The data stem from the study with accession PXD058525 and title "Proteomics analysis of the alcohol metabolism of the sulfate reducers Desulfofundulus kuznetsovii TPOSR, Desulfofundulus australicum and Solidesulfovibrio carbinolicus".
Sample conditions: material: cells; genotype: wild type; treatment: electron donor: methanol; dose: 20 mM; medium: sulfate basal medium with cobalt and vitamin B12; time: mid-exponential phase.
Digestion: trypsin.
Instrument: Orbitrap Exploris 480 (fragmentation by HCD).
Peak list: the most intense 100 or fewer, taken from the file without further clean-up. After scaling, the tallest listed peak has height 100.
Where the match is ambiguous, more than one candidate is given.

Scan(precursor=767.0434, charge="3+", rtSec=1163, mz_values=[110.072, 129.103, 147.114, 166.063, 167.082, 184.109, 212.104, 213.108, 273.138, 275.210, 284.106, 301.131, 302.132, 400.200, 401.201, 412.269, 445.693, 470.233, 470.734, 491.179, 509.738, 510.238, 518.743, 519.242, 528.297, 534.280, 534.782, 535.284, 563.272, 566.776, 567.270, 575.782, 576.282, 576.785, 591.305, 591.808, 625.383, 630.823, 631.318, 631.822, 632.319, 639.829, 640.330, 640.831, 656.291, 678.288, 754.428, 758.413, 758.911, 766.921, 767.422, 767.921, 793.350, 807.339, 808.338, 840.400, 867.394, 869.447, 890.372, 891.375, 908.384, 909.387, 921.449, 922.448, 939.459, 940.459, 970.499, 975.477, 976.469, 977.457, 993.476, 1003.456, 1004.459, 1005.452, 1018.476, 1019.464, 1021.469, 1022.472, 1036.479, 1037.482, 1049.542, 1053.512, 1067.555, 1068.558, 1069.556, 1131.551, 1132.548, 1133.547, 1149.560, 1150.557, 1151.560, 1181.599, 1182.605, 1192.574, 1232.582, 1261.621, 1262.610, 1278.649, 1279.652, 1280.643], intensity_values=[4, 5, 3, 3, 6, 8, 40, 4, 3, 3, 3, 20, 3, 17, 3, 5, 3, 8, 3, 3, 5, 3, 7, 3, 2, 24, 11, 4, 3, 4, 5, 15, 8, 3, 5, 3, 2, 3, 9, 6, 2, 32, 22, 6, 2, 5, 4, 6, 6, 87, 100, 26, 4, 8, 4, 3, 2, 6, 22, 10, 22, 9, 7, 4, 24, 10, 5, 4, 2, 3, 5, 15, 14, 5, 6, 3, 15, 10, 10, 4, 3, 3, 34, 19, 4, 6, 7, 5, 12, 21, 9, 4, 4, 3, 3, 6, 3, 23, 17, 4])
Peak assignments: nothing assigned
Likeliest peptide: not identified